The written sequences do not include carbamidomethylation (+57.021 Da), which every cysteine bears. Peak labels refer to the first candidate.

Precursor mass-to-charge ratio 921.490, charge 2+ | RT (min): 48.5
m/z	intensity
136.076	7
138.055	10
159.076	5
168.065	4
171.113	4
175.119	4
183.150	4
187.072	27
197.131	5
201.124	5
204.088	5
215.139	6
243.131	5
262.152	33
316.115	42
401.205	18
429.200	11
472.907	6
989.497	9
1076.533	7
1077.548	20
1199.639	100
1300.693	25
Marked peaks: 175.119 is y1; 262.152 is y2; 989.497 is y9; 1199.639 is y11; 1300.693 is y12; 187.072 is b2; 316.115 is b3; 429.200 is b4; 159.076 is a2; 401.205 is a4; 171.113 is internal AV; 197.131 is internal LT-H2O; 201.124 is internal LS; 215.139 is internal LT
Best candidate: GEEILTPLSVQQAVDSR
Match confidence: confident, 99%
PTMs: none | Intensity explained: 81% | Backbone bonds with an ion: 8 of 16 | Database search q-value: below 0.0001 | Observed mass: 1840.965 Da | Stretches of unproven order: G1-E2, P7-L8, S9-D15

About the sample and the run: The sample is from Mus musculus. Proteins were cut into peptides with trypsin. Spectra were acquired on Q Exactive.